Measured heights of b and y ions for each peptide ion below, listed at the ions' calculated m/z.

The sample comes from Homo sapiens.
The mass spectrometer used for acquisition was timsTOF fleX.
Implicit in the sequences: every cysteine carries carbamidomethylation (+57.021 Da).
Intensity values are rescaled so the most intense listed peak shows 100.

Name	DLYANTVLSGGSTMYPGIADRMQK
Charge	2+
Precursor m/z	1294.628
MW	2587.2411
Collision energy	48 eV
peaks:
	777.378 [19%] [b7+]
	890.462 [63%] [b8+]
	977.494 [40%] [b9+]
	1034.515 [100%] [b10+]
	1091.537 [67%] [b11+]

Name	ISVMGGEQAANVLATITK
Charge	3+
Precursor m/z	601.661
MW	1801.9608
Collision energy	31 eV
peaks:
	859.525 [65%] [y8+]
	873.413 [46%] [b9+]
	930.562 [76%] [y9+]
	944.451 [22%] [b10+]
	1001.599 [70%] [y10+]
	1058.494 [100%] [b11+]

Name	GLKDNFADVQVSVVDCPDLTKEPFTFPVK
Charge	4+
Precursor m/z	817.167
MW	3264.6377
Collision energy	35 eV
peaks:
	759.914 [58%] [y13++]
	835.471 [27%] [y7+]
	839.929 [67%] [y14++]
	861.410 [19%] [b8+]
	874.420 [87%] [b16++]
	897.443 [48%] [y15++]
	946.977 [100%] [y16++]
	960.479 [68%] [b9+]
	964.514 [46%] [y8+]
	996.511 [42%] [y17++]
	1040.027 [57%] [y18++]
	1088.537 [20%] [b10+]
	1089.561 [37%] [y19++]
	1092.609 [47%] [y9+]
	1153.590 [76%] [y20++]

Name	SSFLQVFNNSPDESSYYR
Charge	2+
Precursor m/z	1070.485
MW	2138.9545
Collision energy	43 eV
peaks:
	809.419 [20%] [b7+]
	923.462 [100%] [b8+]
	1016.432 [61%] [y8+]
	1037.505 [63%] [b9+]
	1103.464 [51%] [y9+]
	1124.537 [45%] [b10+]

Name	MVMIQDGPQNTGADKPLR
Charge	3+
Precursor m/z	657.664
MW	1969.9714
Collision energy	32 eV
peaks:
	627.333 [100%] [y12++]
	857.484 [20%] [y8+]
	870.939 [82%] [y16++]
	872.400 [39%] [b8+]
	920.473 [100%] [y17++]
	971.527 [62%] [y9+]
	1114.502 [56%] [b10+]

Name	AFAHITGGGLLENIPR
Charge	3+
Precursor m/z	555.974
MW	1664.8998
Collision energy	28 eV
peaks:
	911.531 [26%] [y8+]
	925.489 [60%] [b10+]
	1025.574 [93%] [y10+]
	1038.573 [100%] [b11+]
	1126.621 [56%] [y11+]

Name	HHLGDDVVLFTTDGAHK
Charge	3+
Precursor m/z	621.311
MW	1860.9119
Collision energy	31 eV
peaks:
	675.284 [57%] [b6+]
	858.410 [26%] [b16++]
	873.421 [50%] [b8+]
	876.421 [51%] [y8+]
	986.505 [100%] [b9+]
	989.505 [57%] [y9+]

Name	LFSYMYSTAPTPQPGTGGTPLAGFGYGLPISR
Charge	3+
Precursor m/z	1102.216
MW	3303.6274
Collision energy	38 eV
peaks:
	862.478 [36%] [y8+]
	909.481 [41%] [y19++]
	993.439 [9%] [b8+]
	1009.547 [56%] [y9+]
	1022.037 [100%] [y21++]
	1064.476 [40%] [b9+]
	1066.568 [18%] [y10+]
	1121.087 [22%] [y23++]
	1137.605 [35%] [y11+]
	1250.689 [42%] [y12+]

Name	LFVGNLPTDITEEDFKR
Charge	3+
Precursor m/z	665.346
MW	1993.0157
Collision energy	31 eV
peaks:
	867.439 [47%] [y15++]
	924.442 [23%] [y7+]
	940.973 [100%] [y16++]
	1037.526 [83%] [y8+]
	1152.553 [98%] [y9+]

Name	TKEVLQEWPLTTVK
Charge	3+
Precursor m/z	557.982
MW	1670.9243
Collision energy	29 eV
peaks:
	828.446 [17%] [b7+]
	844.493 [21%] [y7+]
	973.535 [100%] [y8+]
	1014.525 [21%] [b8+]
	1101.594 [40%] [y9+]

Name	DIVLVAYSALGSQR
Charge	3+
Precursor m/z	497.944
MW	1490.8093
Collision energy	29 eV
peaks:
	229.118 [66%] [b2+]
	861.472 [58%] [b8+]
	881.448 [100%] [y8+]
	932.509 [34%] [b9+]
	952.485 [69%] [y9+]
	1051.553 [42%] [y10+]